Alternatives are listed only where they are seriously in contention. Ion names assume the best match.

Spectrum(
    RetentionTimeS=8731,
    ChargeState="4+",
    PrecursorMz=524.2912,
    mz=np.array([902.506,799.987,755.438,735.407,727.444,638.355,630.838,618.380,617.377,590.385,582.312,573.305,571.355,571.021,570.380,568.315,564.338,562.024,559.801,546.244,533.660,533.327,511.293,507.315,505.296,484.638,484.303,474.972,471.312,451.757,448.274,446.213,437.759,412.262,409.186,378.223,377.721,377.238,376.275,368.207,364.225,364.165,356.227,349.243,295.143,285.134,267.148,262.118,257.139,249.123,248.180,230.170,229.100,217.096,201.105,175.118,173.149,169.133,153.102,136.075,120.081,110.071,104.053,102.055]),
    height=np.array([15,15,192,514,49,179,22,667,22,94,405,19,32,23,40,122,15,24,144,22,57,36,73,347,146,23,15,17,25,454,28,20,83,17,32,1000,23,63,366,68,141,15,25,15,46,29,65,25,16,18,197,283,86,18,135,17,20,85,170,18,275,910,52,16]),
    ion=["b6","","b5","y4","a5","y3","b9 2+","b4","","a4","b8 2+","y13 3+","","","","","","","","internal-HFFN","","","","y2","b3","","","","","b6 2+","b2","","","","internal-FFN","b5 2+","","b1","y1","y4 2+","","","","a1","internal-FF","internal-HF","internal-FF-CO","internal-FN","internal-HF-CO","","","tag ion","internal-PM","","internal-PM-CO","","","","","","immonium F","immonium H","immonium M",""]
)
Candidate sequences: {"[+229.1629]-FAGLHFFNPVPMMK[+229.1629]": "99%"}
Mods: a TMT 6/10/11-plex tag on the N-terminus and a TMT 6/10/11-plex tag on K14
Precursor mass error: -0.2 ppm
Backbone bonds with an ion: 12 of 13
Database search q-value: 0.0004
Source protein: Hydroxyacyl-coenzyme A dehydrogenase, mitochondrial (Hadh, Q61425)
Position in protein: 166-179
Observed mass: 2093.136 Da
Stretches of unproven order: F7-N8

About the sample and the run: Organism: Mus musculus. Sample conditions: material: primary lung fibroblasts; tmt channels: control, hypoosmotic, hyperosmotic, low temperature, high temperature (duplicates) mixed in one run. For digestion, trypsin was used. Instrument used: Q Exactive. Fragmentation used: HCD.